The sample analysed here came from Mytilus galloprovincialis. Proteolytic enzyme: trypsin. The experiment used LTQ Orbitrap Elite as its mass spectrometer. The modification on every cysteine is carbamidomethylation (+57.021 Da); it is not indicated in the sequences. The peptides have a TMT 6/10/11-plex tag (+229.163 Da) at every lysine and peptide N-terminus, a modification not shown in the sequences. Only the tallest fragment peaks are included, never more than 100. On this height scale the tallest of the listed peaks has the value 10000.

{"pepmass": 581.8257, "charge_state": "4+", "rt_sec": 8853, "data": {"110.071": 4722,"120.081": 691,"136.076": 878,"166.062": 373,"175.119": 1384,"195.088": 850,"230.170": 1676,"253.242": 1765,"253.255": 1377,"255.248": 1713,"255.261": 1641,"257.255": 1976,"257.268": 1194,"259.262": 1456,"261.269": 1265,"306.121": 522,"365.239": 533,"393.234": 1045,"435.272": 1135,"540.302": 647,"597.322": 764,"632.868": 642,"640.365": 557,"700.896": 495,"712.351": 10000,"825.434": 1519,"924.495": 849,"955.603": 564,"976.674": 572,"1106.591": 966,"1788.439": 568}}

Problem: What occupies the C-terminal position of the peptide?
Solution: It is arginine (R).

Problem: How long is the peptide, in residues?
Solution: It contains 16 residues.

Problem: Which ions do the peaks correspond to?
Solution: imm. H = 110.071, imm. F = 120.081, imm. Y = 136.076, y1 = 175.119, internal-HG = 195.088, intact tag = 230.170, a1 = 365.239, b1 = 393.234, y3 = 435.272, b2 = 540.302, b3 = 597.322, y10 2+ = 700.896, b4 = 712.351, b5 = 825.434, b6 = 924.495

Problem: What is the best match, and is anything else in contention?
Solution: YFGDIVHGELGKDLFR 0.99

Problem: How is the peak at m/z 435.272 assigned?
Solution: m/z: 435.272 | Ion: y3 | Description: the last 3 residues (LFR), charge 1+

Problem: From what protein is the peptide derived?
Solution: Cytochrome c oxidase subunit 2 (COII, Q5F0J6), residues 8 to 23.

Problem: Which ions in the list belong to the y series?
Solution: y1, y3 and y10.

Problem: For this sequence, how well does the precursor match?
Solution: The calculated value is m/z 581.8255, and the resulting error is +0.3 ppm.